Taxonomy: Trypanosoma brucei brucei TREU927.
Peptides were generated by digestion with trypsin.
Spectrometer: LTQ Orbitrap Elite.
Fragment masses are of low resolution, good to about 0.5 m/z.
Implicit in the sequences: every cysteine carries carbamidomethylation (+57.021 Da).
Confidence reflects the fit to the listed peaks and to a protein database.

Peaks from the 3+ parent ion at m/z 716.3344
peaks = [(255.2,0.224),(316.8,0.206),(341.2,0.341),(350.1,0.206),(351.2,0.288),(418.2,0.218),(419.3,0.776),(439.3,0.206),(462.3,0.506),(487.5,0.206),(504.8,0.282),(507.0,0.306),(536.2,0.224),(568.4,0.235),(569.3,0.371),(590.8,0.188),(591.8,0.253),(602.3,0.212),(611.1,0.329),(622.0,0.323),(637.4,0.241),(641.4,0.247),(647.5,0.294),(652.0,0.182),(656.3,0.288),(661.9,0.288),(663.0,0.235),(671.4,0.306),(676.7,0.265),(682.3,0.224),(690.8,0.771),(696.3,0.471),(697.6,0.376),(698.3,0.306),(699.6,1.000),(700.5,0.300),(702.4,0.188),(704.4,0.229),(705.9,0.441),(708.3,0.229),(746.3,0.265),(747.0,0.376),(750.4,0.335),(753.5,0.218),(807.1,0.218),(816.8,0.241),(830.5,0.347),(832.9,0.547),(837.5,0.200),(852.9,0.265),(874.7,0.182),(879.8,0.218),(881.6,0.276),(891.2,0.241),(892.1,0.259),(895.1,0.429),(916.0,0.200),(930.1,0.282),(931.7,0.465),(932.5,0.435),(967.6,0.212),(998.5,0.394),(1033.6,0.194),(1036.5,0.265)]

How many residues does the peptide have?
Its length is 17 residues.

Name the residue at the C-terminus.
It is arginine (R).

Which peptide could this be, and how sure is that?
YWWTLGCFPTGMEVPFR
Confidence: very high, 98%

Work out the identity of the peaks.
350.1	b2
418.2	y7²⁺
419.3	y3
536.2	b3
590.8	y10²⁺
637.4	b4
647.5	y5
699.6	y12²⁺
750.4	b5
967.6	b7
1033.6	y9